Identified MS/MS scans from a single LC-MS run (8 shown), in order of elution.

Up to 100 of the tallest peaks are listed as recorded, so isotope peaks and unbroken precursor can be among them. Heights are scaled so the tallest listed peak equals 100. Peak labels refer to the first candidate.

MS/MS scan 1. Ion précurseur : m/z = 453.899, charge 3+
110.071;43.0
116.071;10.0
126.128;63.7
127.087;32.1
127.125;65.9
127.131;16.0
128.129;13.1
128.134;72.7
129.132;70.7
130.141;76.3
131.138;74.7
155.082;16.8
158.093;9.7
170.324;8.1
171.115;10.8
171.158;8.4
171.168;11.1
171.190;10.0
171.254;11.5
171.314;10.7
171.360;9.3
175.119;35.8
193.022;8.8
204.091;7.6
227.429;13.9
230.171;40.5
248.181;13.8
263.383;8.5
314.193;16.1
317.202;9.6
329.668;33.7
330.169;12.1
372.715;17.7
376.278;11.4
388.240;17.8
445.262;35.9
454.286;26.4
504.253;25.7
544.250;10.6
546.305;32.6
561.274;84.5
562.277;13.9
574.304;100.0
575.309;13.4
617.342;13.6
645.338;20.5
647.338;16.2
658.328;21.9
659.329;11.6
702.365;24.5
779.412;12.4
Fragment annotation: 126.128 = reporter, 127.087 = int(GP-CO), 127.125 = reporter, 127.131 = reporter, 128.129 = reporter, 128.134 = reporter, 129.132 = reporter, 130.141 = reporter, 131.138 = reporter, 155.082 = int(GP), 158.093 = y1-NH3, 175.119 = y1, 230.171 = tag ion, 317.202 = b1, 329.668 = y7 2+, 330.169 = y7 2+ 13C, 388.240 = b2, 445.262 = b3, 504.253 = y5, 544.250 = y6-NH3, 561.274 = y6, 562.277 = y6 13C, 574.304 = b4, 575.309 = b4 13C, 617.342 = a5, 645.338 = b5, 658.328 = y7, 659.329 = y7 13C, 702.365 = b6
Rank 1: [+229.1629]-SAGEAGPGGSQGR 0.99
Matched intensity: 77%
Protein's organism: Homo sapiens
Order not shown by the fragments: G9-G12

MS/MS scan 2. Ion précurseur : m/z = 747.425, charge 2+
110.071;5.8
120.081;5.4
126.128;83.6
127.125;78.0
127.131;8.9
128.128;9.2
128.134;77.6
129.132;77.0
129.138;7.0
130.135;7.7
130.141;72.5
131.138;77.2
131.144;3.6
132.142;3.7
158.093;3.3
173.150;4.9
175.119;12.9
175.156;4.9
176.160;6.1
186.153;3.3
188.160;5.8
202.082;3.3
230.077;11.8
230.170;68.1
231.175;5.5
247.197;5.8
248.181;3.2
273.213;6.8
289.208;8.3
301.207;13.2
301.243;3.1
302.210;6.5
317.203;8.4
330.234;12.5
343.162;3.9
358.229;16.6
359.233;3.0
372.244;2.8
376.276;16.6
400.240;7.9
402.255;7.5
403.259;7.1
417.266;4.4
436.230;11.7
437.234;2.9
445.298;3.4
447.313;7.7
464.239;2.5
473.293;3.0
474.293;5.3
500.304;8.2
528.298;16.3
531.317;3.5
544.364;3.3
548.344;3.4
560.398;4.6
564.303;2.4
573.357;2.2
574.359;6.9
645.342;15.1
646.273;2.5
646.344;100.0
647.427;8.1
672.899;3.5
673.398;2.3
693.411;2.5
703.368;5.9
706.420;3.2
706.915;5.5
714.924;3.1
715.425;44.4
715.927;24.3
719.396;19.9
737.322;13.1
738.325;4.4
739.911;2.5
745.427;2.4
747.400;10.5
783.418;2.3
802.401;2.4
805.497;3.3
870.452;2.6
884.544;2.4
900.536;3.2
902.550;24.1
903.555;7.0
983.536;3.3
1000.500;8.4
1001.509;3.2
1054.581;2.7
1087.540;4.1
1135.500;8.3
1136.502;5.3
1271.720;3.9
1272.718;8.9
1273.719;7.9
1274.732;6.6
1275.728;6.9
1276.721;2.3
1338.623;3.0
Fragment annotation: 126.128 = reporter, 127.125 = reporter, 127.131 = reporter, 128.128 = reporter, 128.134 = reporter, 129.132 = reporter, 129.138 = reporter, 130.135 = reporter, 130.141 = reporter, 131.138 = reporter, 131.144 = reporter, 132.142 = reporter 13C, 230.170 = tag ion, 231.175 = tag ion 13C, 289.208 = a1, 317.203 = b1, 376.276 = y1, 400.240 = b2-CH4SO, 447.313 = y2, 464.239 = b2, 528.298 = b3-CH4SO, 560.398 = y3, 564.303 = a3, 647.427 = y4, 715.425 = precursor-CH4SO 2+, 715.927 = precursor-CH4SO 2+ 13C, 783.418 = b6-CH4SO, 805.497 = y6, 870.452 = b7-CH4SO, 884.544 = y7-H2O, 902.550 = y7, 903.555 = y7 13C, 983.536 = b8-CH4SO
Rank 1: [+229.1629]-SM[+15.9949]QPGTSLAK[+229.1629] 0.90
Matched intensity: 61%
Protein's organism: Homo sapiens
Order not shown by the fragments: G5-T6

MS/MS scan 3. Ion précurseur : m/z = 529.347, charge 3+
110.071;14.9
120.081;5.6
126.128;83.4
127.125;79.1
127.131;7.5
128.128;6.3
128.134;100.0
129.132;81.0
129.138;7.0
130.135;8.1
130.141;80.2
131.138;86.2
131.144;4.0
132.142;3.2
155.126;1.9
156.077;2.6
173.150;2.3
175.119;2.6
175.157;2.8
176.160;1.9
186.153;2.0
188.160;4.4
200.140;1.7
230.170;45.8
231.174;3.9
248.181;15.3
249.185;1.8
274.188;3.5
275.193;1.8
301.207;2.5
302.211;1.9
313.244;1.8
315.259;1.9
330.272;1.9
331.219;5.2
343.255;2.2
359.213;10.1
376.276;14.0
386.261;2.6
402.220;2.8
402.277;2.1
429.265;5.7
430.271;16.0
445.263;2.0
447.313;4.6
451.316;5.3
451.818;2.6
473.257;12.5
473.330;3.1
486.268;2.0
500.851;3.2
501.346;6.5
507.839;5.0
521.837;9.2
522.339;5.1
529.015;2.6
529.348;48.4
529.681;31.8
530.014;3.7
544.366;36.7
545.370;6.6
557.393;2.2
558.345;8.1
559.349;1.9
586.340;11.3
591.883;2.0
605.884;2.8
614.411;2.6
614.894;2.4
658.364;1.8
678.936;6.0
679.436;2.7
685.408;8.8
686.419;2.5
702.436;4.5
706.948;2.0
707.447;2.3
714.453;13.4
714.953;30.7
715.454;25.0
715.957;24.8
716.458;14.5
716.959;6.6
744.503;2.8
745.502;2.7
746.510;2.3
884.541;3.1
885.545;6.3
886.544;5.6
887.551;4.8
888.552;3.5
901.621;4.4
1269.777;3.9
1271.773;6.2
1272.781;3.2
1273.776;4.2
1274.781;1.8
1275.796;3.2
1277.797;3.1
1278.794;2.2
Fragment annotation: 126.128 = reporter, 127.125 = reporter, 127.131 = reporter, 128.128 = reporter, 128.134 = reporter, 129.132 = reporter, 129.138 = reporter, 130.135 = reporter, 130.141 = reporter, 131.138 = reporter, 131.144 = reporter, 132.142 = reporter 13C, 230.170 = tag ion, 231.174 = tag ion 13C, 331.219 = a1, 359.213 = b1, 376.276 = y1, 445.263 = a2, 447.313 = y2, 451.316 = y4 2+, 451.818 = y4 2+ 13C, 473.257 = b2, 500.851 = y5 2+, 521.837 = b5 2+, 522.339 = b5 2+ 13C, 529.348 = precursor 3+, 529.681 = precursor 3+ 13C, 530.014 = precursor 3+ 13C2, 544.366 = y3, 545.370 = y3 13C, 557.393 = y6 2+, 558.345 = a3, 559.349 = a3 13C, 586.340 = b3, 605.884 = b7 2+, 614.411 = y7 2+, 685.408 = b4, 901.621 = y4
Rank 1: [+229.1629]-ENIVK[+229.1629]PAK[+229.1629] 0.99
Matched intensity: 72%
Protein's organism: Homo sapiens
Order not shown by the fragments: none

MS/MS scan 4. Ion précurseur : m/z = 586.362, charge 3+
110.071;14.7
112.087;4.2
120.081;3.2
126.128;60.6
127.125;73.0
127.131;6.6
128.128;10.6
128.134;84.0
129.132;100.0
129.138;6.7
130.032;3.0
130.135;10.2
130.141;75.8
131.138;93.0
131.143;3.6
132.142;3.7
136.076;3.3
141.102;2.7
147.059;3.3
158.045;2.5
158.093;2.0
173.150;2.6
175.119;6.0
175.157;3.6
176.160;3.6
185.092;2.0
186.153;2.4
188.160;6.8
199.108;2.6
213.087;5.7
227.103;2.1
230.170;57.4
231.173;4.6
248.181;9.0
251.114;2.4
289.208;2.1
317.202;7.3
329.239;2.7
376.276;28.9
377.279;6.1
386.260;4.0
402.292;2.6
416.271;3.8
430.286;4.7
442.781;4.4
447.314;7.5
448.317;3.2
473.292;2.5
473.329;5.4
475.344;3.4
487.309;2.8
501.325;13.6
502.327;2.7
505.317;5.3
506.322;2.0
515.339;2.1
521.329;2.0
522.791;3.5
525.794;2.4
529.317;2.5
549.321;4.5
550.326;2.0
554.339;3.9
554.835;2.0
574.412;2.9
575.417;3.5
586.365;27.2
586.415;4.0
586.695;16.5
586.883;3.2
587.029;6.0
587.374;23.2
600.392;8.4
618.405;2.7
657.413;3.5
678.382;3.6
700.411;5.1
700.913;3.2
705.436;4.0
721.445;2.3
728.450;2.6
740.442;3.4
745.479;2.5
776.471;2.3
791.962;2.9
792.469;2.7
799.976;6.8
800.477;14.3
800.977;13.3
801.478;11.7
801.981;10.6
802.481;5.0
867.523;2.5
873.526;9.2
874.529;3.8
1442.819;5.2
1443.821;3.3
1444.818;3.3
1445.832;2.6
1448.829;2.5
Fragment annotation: 112.087 = immonium R-NH3, 126.128 = reporter, 127.125 = reporter, 127.131 = reporter, 128.128 = reporter, 128.134 = reporter, 129.132 = reporter, 129.138 = reporter, 130.135 = reporter, 130.141 = reporter, 131.138 = reporter, 131.143 = reporter, 132.142 = reporter 13C, 230.170 = tag ion, 231.173 = tag ion 13C, 289.208 = a1, 317.202 = b1, 376.276 = y1, 377.279 = y1 13C, 402.292 = a2, 430.286 = b2, 442.781 = b6 2+, 473.329 = a3, 487.309 = y2-H2O, 501.325 = b3, 502.327 = b3 13C, 505.317 = y2, 506.322 = y2 13C, 586.365 = precursor 3+, 586.695 = precursor 3+ 13C, 587.029 = precursor 3+ 13C2, 600.392 = b4, 618.405 = y3, 705.436 = y4, 728.450 = b5, 776.471 = y5, 867.523 = b6-NH3, 873.526 = y6, 874.529 = y6 13C
Rank 1: [+229.1629]-SLAVQRPASLEK[+229.1629] 0.99
Matched intensity: 73%
Protein's organism: Homo sapiens
Order not shown by the fragments: none

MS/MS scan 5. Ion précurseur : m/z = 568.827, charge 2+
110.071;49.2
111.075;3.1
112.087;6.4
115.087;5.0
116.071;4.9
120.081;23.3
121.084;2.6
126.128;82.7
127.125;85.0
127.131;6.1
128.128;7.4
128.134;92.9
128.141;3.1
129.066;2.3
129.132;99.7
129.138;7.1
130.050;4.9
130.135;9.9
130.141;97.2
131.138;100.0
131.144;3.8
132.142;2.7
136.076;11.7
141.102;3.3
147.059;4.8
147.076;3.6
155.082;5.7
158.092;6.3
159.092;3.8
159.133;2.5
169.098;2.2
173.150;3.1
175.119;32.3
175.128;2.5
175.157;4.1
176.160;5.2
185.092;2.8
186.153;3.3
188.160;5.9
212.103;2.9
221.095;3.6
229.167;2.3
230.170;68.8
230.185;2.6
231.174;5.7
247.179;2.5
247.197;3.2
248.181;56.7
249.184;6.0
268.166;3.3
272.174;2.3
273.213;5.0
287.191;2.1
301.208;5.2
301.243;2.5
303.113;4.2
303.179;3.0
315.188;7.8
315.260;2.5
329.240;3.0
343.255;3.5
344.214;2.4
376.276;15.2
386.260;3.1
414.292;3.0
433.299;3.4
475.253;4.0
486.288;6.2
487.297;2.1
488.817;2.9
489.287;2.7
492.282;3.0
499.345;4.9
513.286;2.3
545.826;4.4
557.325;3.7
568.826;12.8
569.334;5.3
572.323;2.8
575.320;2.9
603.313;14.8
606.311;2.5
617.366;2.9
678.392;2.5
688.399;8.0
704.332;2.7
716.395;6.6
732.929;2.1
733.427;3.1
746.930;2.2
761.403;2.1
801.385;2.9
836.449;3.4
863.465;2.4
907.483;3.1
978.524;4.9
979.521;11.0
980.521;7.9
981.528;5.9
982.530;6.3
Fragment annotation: 112.087 = immonium R-NH3, 120.081 = immonium F, 121.084 = immonium F 13C, 126.128 = reporter, 127.125 = reporter, 127.131 = reporter, 128.128 = reporter, 128.134 = reporter, 128.141 = reporter, 129.132 = reporter, 129.138 = reporter, 130.135 = reporter, 130.141 = reporter, 131.138 = reporter, 131.144 = reporter, 132.142 = reporter 13C, 158.092 = y1-NH3, 175.119 = y1, 230.170 = tag ion, 231.174 = tag ion 13C, 273.213 = a1, 301.208 = b1, 475.253 = b2, 568.826 = precursor 2+, 575.320 = a3, 603.313 = b3, 688.399 = a4, 716.395 = b4, 836.449 = y6, 863.465 = b5
Rank 1: [+229.1629]-AC[+71.0371]QIFVR 0.90
Protein's organism: Homo sapiens

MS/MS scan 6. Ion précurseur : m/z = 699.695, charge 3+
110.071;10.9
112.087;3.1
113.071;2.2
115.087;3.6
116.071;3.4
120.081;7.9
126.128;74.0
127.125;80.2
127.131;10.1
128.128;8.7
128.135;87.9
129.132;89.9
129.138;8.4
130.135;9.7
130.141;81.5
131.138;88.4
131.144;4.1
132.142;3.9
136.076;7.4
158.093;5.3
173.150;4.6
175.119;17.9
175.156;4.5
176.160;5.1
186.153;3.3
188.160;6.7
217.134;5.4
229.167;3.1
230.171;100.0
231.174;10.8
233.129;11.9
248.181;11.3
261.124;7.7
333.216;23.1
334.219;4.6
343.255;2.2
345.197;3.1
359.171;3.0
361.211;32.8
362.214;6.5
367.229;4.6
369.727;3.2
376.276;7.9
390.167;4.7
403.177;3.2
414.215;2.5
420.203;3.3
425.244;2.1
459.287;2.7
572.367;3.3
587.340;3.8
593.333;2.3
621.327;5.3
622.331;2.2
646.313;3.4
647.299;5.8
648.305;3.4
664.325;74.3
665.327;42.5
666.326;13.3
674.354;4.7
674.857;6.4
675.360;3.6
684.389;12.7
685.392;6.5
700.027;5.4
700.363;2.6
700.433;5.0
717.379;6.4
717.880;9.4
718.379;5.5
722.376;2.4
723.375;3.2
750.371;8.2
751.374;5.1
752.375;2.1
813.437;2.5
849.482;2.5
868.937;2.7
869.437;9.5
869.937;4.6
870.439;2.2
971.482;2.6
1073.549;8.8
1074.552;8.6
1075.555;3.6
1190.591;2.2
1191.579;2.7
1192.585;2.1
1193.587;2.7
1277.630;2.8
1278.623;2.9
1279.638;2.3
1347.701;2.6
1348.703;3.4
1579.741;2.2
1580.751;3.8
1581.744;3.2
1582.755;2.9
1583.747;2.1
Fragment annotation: 112.087 = immonium R-NH3, 120.081 = immonium F, 126.128 = reporter, 127.125 = reporter, 127.131 = reporter, 128.128 = reporter, 128.135 = reporter, 129.132 = reporter, 129.138 = reporter, 130.135 = reporter, 130.141 = reporter, 131.138 = reporter, 131.144 = reporter, 132.142 = reporter 13C, 136.076 = immonium Y, 158.093 = y1-NH3, 175.119 = y1, 230.171 = tag ion, 231.174 = tag ion 13C, 333.216 = a1, 334.219 = a1 13C, 359.171 = int(PFGG), 361.211 = b1, 362.214 = b1 13C, 390.167 = int(PYE), 403.177 = y4-NH3, 420.203 = y4, 587.340 = int(NK[+229.1629]D), 593.333 = a3, 621.327 = b3, 622.331 = b3 13C, 647.299 = y6-NH3, 648.305 = y6-NH3 13C, 664.325 = y6, 665.327 = y6 13C, 666.326 = y6 13C2, 674.354 = y10 2+, 674.857 = y10 2+ 13C, 675.360 = y10 2+ 13C2, 684.389 = int(PNK[+229.1629]D), 685.392 = int(PNK[+229.1629]D) 13C, 717.379 = b8 2+, 717.880 = b8 2+ 13C, 718.379 = b8 2+ 13C2, 722.376 = a4, 750.371 = b4, 751.374 = b4 13C, 752.375 = b4 13C2, 868.937 = y13 2+, 1347.701 = y10, 1348.703 = y10 13C
Rank 1: [+229.1629]-MPYEPNK[+229.1629]DPFGGMR 0.99
Matched intensity: 83%
Protein's organism: Homo sapiens
Order not shown by the fragments: P2-Y3, P5-D8, P9-F10, G11-M13

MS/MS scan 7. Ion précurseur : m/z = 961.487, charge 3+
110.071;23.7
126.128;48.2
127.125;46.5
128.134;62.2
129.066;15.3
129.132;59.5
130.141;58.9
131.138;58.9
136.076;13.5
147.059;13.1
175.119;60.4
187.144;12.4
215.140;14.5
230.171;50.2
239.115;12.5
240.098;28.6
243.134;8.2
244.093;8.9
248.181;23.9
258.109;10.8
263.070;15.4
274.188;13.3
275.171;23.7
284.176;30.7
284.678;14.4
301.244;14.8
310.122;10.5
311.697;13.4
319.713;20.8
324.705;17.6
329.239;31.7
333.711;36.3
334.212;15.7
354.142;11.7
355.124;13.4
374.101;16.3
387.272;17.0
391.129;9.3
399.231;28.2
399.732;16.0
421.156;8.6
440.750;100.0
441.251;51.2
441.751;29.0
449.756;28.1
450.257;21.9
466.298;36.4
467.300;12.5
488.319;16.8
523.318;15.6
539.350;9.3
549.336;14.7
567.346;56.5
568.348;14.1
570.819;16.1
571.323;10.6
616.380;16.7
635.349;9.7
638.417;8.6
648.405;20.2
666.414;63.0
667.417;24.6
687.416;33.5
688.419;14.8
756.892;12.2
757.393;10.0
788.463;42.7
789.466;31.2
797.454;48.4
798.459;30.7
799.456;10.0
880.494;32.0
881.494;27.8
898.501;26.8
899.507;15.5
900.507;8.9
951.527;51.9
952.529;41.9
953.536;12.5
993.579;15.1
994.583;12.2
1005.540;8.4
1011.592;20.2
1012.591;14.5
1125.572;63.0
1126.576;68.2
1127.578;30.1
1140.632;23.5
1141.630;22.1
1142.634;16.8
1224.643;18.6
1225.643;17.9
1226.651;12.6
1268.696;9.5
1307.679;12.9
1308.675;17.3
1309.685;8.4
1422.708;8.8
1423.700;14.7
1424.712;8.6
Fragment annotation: 110.071 = immonium H, 126.128 = reporter, 127.125 = reporter, 128.134 = reporter, 129.132 = reporter, 130.141 = reporter, 131.138 = reporter, 136.076 = immonium Y, 175.119 = y1, 187.144 = int(TL-CO), 215.140 = int(TL), 230.171 = tag ion, 239.115 = int(HT), 240.098 = int(EQ-H2O), 243.134 = int(LE), 244.093 = int(QD), 258.109 = int(EQ), 263.070 = int(DM[+15.9949]), 274.188 = y2, 275.171 = b3-H2O 2+, 284.176 = b3 2+, 284.678 = b3 2+ 13C, 301.244 = a1, 324.705 = b4-H2O 2+, 329.239 = b1, 333.711 = b4 2+, 334.212 = b4 2+ 13C, 387.272 = y3, 391.129 = int(QDM[+15.9949]), 399.231 = b5 2+, 399.732 = b5 2+ 13C, 421.156 = int(M[+15.9949]VC[+71.0371]), 440.750 = b6-H2O 2+, 441.251 = b6-H2O 2+ 13C, 441.751 = b6-H2O 2+ 13C2, 449.756 = b6 2+, 450.257 = b6 2+ 13C, 466.298 = b2, 467.300 = b2 13C, 488.319 = y4, 539.350 = a3, 549.336 = b3-H2O, 567.346 = b3, 568.348 = b3 13C, 570.819 = b8 2+, 571.323 = b8 2+ 13C, 616.380 = y5, 638.417 = a4, 648.405 = b4-H2O, 666.414 = b4, 667.417 = b4 13C, 687.416 = y6, 688.419 = y6 13C, 788.463 = y7, 789.466 = y7 13C, 797.454 = b5, 798.459 = b5 13C, 799.456 = b5 13C2, 880.494 = b6-H2O, 881.494 = b6-H2O 13C, 898.501 = b6, 899.507 = b6 13C, 900.507 = b6 13C2, 951.527 = y8, 952.529 = y8 13C, 953.536 = y8 13C2, 993.579 = b7-H2O, 994.583 = b7-H2O 13C, 1011.592 = b7, 1012.591 = b7 13C, 1125.572 = y9, 1126.576 = y9 13C, 1127.578 = y9 13C2, 1140.632 = b8, 1141.630 = b8 13C, 1142.634 = b8 13C2, 1224.643 = y10, 1225.643 = y10 13C, 1226.651 = y10 13C2, 1268.696 = b9, 1307.679 = y11-CH4SO, 1308.675 = y11-CH4SO 13C, 1309.685 = y11-CH4SO 13C2, 1422.708 = y12-CH4SO, 1423.700 = y12-CH4SO 13C, 1424.712 = y12-CH4SO 13C2
Rank 1: [+229.1629]-VHTVMTLEQQDM[+15.9949]VC[+71.0371]YTAQTLVR 0.90
Protein's organism: Homo sapiens

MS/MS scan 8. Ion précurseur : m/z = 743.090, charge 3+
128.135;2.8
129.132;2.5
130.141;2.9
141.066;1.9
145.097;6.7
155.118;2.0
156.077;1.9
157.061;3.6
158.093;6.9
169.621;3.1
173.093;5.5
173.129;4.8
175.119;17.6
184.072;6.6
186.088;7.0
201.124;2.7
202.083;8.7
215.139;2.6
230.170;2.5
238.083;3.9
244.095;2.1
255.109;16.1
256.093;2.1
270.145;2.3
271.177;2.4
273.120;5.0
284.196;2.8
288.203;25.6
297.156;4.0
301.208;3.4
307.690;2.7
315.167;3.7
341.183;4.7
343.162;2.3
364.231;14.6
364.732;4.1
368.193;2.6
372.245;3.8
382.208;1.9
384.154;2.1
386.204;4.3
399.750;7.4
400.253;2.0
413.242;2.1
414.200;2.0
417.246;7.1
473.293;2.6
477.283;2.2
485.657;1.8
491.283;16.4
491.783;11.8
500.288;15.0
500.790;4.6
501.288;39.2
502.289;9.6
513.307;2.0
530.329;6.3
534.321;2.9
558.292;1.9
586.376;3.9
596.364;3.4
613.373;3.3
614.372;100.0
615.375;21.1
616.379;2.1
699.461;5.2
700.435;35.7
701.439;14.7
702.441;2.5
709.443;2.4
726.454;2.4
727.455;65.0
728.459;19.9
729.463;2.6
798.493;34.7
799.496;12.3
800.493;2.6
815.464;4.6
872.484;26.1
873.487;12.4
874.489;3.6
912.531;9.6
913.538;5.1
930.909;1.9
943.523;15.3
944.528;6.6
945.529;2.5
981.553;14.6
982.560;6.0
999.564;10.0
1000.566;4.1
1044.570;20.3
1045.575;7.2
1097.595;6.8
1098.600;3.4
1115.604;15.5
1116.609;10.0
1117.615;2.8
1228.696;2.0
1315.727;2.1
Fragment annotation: 128.135 = reporter, 129.132 = reporter, 130.141 = reporter, 145.097 = int(AT-CO), 158.093 = y1-NH3, 173.093 = int(AT), 173.129 = int(SL-CO), 175.119 = y1, 184.072 = int(NS-H2O), 186.088 = int(AN), 201.124 = int(SL), 202.083 = int(NS), 230.170 = tag ion, 244.095 = int(AGD), 255.109 = int(ANS-H2O), 271.177 = y2-NH3, 273.120 = int(ANS), 284.196 = int(GLI), 288.203 = y2, 297.156 = int(NSL-H2O), 301.208 = b1, 315.167 = int(NSL), 343.162 = int(GDGL), 372.245 = b2, 386.204 = int(IANS), 413.242 = int(GLIE), 417.246 = y3, 473.293 = a3, 501.288 = b3, 502.289 = b3 13C, 513.307 = y4-NH3, 530.329 = y4, 586.376 = a4, 596.364 = b4-H2O, 614.372 = b4, 615.375 = b4 13C, 616.379 = b4 13C2, 699.461 = a5, 700.435 = y6, 701.439 = y6 13C, 702.441 = y6 13C2, 709.443 = b5-H2O, 727.455 = b5, 728.459 = b5 13C, 729.463 = b5 13C2, 798.493 = b6, 799.496 = b6 13C, 800.493 = b6 13C2, 815.464 = y7, 872.484 = y8, 873.487 = y8 13C, 874.489 = y8 13C2, 912.531 = b7, 913.538 = b7 13C, 943.523 = y9, 944.528 = y9 13C, 945.529 = y9 13C2, 981.553 = b8-H2O, 982.560 = b8-H2O 13C, 999.564 = b8, 1000.566 = b8 13C, 1044.570 = y10, 1045.575 = y10 13C, 1097.595 = y11-H2O, 1098.600 = y11-H2O 13C, 1115.604 = y11, 1116.609 = y11 13C, 1117.615 = y11 13C2, 1228.696 = y12, 1315.727 = y13
Rank 1: [+229.1629]-AAELIANSLATAGDGLIELR 0.99
Matched intensity: 85%
Protein's organism: Homo sapiens
Order not shown by the fragments: G15-L16

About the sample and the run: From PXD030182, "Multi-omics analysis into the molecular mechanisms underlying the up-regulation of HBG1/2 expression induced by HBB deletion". Sample from Homo sapiens. The sample: strain: HUDEP2; material: cells; mixed conditions: wild type and HBB knockout. Enzymatic digestion was performed using trypsin. Note that the data were acquired on LTQ Orbitrap with HCD fragmentation.